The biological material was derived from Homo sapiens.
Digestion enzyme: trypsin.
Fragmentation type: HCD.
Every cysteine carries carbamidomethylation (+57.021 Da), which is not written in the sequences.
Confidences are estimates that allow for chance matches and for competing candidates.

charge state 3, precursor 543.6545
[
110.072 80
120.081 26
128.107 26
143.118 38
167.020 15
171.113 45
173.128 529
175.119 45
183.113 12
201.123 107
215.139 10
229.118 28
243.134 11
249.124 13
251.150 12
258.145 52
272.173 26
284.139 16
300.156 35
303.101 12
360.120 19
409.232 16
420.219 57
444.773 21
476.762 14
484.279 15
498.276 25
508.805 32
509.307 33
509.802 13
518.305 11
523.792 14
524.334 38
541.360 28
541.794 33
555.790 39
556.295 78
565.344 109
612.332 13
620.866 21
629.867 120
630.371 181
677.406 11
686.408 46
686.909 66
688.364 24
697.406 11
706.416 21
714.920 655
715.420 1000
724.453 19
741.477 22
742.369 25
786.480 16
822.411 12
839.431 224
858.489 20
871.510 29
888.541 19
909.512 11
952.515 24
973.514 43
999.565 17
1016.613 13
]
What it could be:
1) SIGLELQFSIPRLR	almost certain
Modifications: none
Monoisotopic mass: 1627.9410 Da
Error: +0.4 ppm
Share of listed intensity explained: 78%
Backbone bonds with an ion: 9 of 13
Protein match: CUB domain-containing protein 1 (CDCP1, Q9H5V8)
Taxon: Homo sapiens
Order taken from the database: S1-I2, S9-I10, P11-L13
Peaks accounted for:
y1 +R	175.119
y4 +PRL	541.360
y6 +SI	741.477
y7 +F	888.541
y7++	444.773
y8 +Q	1016.613
y8++	508.805
y9++ +L	565.344
y10++ +E	629.867
y11++ +L	686.408
y12++ +G	714.920
b2 +SI	201.123
b3 +G	258.145
y4-NH3	524.334
y6-NH3	724.453
y7-NH3	871.510
y8-NH3	999.565
y10-H2O++	620.866
y11-H2O++	677.406
b2-H2O	183.113
a2	173.128
int IG-CO	143.118
int IG	171.113
int LE-CO	215.139
int LE	243.134
int GLE	300.156
int LELQ	484.279
F immonium	120.081
y8++ M+1	509.307
y10++ M+1	630.371
y11++ M+1	686.909
y12++ M+1	715.420